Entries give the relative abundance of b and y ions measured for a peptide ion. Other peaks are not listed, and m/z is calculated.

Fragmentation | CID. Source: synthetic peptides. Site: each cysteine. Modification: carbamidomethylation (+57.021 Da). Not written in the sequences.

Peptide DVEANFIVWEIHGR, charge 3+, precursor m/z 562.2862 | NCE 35
215.103	7	b2+
344.145	1	b3+
505.283	2	y8++
578.817	2	y9++
635.838	5	y10++
671.357	19	y11++
727.359	3	b12++
735.878	100	y12++

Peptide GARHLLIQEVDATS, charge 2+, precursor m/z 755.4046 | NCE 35
285.167	3	b3+
422.226	2	b4+
445.272	5	b8++
492.230	3	y5+
509.793	11	b9++
535.310	11	b5+
559.327	18	b10++
613.325	4	y11++
616.841	45	b11++
621.273	5	y6+
648.394	28	b6+
652.359	63	b12++
691.375	14	y12++
702.883	100	b13++
726.894	20	y13++
761.478	15	b7+
862.415	7	y8+
889.537	11	b8+
975.499	4	y9+
1018.579	13	b9+
1117.648	10	b10+
1225.642	8	y11+
1232.675	5	b11+
1303.712	2	b12+

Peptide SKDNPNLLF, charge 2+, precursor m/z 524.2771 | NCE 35
166.086	30	y1+
216.134	10	b2+
279.170	25	y2+
331.161	2	b3+
385.196	12	b7++
392.254	3	y3+
441.738	84	b8++
445.204	25	b4+
506.297	10	y4+
542.257	2	b5+
603.350	32	y5+
656.300	5	b6+
717.393	2	y6+
769.384	41	b7+
832.420	7	y7+
882.468	100	b8+

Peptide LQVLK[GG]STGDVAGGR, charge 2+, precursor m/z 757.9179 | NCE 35
242.150	15	b2+
289.162	10	y3+
341.218	21	b3+
360.199	14	y4+
454.302	7	b4+
459.267	20	y5+
471.274	1	b8++
531.270	9	y10++
574.294	8	y6+
578.322	2	b10++
587.812	15	y11++
631.316	27	y7+
637.347	39	y12++
642.351	3	b12++
696.440	35	b5+
701.376	39	y13++
732.363	28	y8+
783.472	12	b6+
819.396	100	y9+
884.520	8	b7+
941.541	4	b8+
1056.568	8	b9+
1061.533	42	y10+
1155.637	10	b10+
1174.617	28	y11+
1226.674	11	b11+
1273.686	19	y12+
1283.695	2	b12+
1340.717	2	b13+